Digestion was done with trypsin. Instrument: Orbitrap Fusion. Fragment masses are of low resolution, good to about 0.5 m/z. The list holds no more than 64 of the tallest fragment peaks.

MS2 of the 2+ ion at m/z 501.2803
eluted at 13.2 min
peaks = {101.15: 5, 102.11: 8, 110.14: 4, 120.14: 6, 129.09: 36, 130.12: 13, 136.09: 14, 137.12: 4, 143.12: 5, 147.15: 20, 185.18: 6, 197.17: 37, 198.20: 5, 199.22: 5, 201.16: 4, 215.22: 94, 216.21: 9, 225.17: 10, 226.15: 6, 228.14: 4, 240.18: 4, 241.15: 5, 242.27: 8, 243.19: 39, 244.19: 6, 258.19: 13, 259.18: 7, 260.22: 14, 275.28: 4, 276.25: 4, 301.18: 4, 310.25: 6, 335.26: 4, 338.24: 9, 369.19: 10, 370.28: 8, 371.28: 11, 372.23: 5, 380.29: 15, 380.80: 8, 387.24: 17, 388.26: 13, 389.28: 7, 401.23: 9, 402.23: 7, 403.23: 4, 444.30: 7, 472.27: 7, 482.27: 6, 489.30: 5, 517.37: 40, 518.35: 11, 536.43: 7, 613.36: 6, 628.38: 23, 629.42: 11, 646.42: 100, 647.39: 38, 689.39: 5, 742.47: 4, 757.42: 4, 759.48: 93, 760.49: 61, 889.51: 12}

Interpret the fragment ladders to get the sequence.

The neutral mass is 1000.546 Da for the 2+ precursor at m/z 501.2803.

y series, read from the C-terminus, beginning at water plus a proton (19.018):
y1 147.15: +128.13 = K/Q
y2 260.22: +113.07 = L/I
y3 388.26: +128.04 = K/Q
y4 517.37: +129.11 = E
y5 646.42: +129.05 = E
y6 759.48: +113.06 = L/I
MH+ exceeds the last y ion by 242.07, corresponding to possibly E + L/I, or K/Q + N (order not shown)

Together the steps give [242.07]LEE(K/Q)L(K/Q), with each open stretch written as its mass. Leu and Ile weigh the same, so both are written L.

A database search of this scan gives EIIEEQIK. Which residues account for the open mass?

242.07 = EI (calculated 242.127)
Total: 1000.544 Da calculated, 1000.546 Da from the precursor.

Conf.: firm, 99%
Fragment ions: 646.42 = y5, 215.22 = a2, 759.48 = y6, 517.37 = y4, 243.19 = b2, 647.39 = y5 M+1, 129.09 = y1-H2O, 628.38 = y5-H2O, 147.15 = y1, 380.29 = y6++, 260.22 = y2, 388.26 = y3, 518.35 = y4 M+1, 371.28 = y3-NH3 or y6-H2O++, 629.42 = y5-H2O M+1, 225.17 = b2-H2O, 338.24 = b3-H2O, 242.27 = y2-H2O, 102.11 = a1